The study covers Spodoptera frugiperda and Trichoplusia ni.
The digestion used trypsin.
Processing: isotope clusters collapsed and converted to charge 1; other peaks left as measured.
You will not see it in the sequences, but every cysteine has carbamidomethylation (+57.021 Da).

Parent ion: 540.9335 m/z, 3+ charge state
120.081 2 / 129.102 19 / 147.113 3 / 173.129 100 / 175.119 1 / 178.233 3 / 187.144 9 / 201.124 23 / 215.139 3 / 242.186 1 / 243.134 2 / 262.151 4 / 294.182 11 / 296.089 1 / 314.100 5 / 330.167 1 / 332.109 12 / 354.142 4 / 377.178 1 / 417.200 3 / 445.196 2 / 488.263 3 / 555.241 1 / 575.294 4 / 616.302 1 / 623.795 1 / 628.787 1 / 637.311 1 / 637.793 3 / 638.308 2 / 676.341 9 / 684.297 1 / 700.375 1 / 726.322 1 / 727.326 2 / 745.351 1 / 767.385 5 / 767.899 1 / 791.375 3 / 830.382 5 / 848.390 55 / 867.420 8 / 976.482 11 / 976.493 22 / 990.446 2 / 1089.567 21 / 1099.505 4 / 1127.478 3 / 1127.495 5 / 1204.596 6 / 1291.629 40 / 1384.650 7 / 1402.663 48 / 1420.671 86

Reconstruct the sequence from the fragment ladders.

Precursor (3+) at m/z 540.9335: neutral mass 1619.779 Da.

y ladder, starting at 19.018 for water plus a proton, read from the C-terminus:
y1 147.113: +128.095 = K
y2 294.182: +147.069 = F
y4 488.263: +194.081 = a gap, perhaps G + H
y5 575.294: +87.031 = S
y6 676.341: +101.047 = T
y7 791.375: +115.034 = D
y8 848.390: +57.015 = G
y9 976.482: +128.092 = K
y10 1089.567: +113.085 = L/I
y11 1204.596: +115.029 = D
y12 1291.629: +87.033 = S
y13 1420.671: +129.042 = E
Beyond the last y ion, up to the whole peptide (MH+): 200.11 = a gap, perhaps L/I + S, or T + V

The b ions, taken from the N-terminus, build up from a proton (1.007):
b2 201.124: +200.117 = a gap, perhaps L/I + S, or T + V
b3 330.167: +129.043 = E
b4 417.200: +87.033 = S

Reading, N- to C-terminus: [200.117]ESDLKGDTS[194.081]FK (unresolved stretches are given as masses). Each L may be isoleucine.

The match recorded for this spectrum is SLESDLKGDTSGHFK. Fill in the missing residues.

200.117 Da is SL, whose residues add up to 200.116.
194.081 Da is GH, whose residues add up to 194.080.
Calculated mass 1619.779 Da; observed 1619.779 Da.

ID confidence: 0.99
Explained peaks:
| m/z | ion |
|---|---|
| 173.129 | a2 |
| 1420.671 | y13 |
| 848.390 | y8 |
| 1402.663 | y13-H2O |
| 1291.629 | y12 |
| 201.124 | b2 |
| 1089.567 | y10 |
| 129.102 | y1-H2O |
| 332.109 | internal-ESD |
| 294.182 | y2 |
| 976.482 | y9 |
| 676.341 | y6 |
| 1204.596 | y11 |
| 830.382 | y8-H2O |
| 767.385 | y14²⁺ |
| 314.100 | internal-ESD-H2O |
| 575.294 | y5 |
| 147.113 | y1 |
| 488.263 | y4 |
| 417.200 | b4 |
| 215.139 | internal-LE-CO |
| 791.375 | y7 |
| 120.081 | Imm-F |
| 445.196 | internal-LESD |
| 243.134 | internal-LE |
| 637.311 | y12-H2O²⁺ |
| 242.186 | internal-LK |
| 330.167 | b3 |